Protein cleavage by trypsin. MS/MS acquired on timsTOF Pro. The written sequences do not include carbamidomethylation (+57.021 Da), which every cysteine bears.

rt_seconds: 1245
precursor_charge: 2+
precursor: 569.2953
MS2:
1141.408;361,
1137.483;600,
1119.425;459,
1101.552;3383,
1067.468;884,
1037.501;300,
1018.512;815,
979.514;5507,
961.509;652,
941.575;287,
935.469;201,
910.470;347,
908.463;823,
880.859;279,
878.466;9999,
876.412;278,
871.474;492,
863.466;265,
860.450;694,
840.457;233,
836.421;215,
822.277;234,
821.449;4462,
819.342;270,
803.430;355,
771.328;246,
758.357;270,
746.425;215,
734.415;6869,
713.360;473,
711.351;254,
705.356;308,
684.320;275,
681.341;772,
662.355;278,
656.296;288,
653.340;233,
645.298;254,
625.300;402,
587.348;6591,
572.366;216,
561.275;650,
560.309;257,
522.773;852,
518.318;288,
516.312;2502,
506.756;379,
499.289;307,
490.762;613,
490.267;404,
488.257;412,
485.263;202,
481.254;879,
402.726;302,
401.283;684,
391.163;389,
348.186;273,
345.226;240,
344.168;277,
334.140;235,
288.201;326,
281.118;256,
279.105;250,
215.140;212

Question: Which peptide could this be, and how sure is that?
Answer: GTTGSFADLLR
Chance of being right: 0.99

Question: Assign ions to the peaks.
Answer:
y2+ 288.201
int FAD 334.140
y3+ 401.283
y9-H2O++ 481.254
y9++ 490.267
y4-NH3+ 499.289
y4+ 516.312
y5+ 587.348
y6+ 734.415
y7-H2O+ 803.430
y7+ 821.449
y8-H2O+ 860.450
y8+ 878.466
y9-H2O+ 961.509
y9+ 979.514

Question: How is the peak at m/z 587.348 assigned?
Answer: You are looking at y5+ at m/z 587.348, which corresponds to the last 5 residues (ADLLR), charge 1+.

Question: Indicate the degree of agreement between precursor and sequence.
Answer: The m/z should be 569.2986 in theory, so the error is -5.7 ppm.